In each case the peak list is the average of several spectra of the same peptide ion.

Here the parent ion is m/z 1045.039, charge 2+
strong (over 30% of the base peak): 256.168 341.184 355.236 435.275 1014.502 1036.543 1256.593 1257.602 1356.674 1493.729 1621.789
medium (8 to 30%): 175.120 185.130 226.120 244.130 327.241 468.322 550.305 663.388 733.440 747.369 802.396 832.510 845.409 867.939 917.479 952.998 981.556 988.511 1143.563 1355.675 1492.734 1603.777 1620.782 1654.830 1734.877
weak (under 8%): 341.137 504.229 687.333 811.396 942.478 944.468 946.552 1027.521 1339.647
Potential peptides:
1) IAAVLQHVNSN[Deamidated]YDIDLFR (probable, 95%)
Elemental formula: C94H145N25O29
Calculated monoisotopic mass: 2088.0640 Da
Matched intensity: 70%
Protein: Alanine--tRNA ligase (alaS, P00957)
Taxon: Escherichia coli
Residues the ladder does not order: S10-D13, L16-F17
Interpreted peaks:
y(1): 175.12
y(3): 435.28
y(4): 550.31
y(5): 663.39
y(9): 1143.56
y(10): 1257.60
y(11): 1356.67
y(12): 1493.73
y(12)^2: 747.37
y(13): 1621.79
y(13)^2: 811.40
y(14): 1734.88
y(14)^2: 867.94
y(15)^2: 917.48
y(16)^2: 953.00
y(17)^2: 988.51
b(2): 185.13
b(3): 256.17
b(4): 355.24
b(5): 468.32
b(7): 733.44
b(8): 832.51
b(9): 946.55
b(15): 1654.83
y(11)-NH3: 1339.65
y(13)-H2O: 1603.78
y(13)-H2O^2: 802.40
y(16)-NH3^2: 944.47
a(4): 327.24
precursor-NH3^2: 1036.54

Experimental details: organism=Escherichia coli. How were the ions fragmented? By HCD.